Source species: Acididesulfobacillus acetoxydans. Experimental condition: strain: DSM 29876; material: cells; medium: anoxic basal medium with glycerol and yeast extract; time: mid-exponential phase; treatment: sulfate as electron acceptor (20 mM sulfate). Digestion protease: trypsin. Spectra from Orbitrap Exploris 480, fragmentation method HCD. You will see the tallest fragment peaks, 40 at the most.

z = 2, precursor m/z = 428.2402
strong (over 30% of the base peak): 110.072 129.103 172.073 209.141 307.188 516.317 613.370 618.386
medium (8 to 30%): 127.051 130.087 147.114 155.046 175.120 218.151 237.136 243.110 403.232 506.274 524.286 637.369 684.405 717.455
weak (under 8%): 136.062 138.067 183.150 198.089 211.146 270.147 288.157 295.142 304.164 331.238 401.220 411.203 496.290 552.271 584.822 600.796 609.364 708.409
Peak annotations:
- y1 +R, 175.120
- y2 +E, 304.164
- y3 +V, 403.232
- y4 +L, 516.317
- y5 +P, 613.370
- y5++, 307.188
- y6 +A, 684.405
- b2 +GN, 172.073
- b3 +A, 243.110
- b2-NH3, 155.046
- int PL-CO, 183.150
- int PL, 211.146
Peptide candidates:
1. GNAPLVER [high]
Chemical formula: C36H62N12O12 | Calculated monoisotopic mass: 854.4610 Da | Intensity explained: 45% | Source protein: 3-keto-5-aminohexanoate cleavage enzyme (DEACI_2076, A0A8S0X569) | Residues: 240-247 | Observed mass: 854.466 Da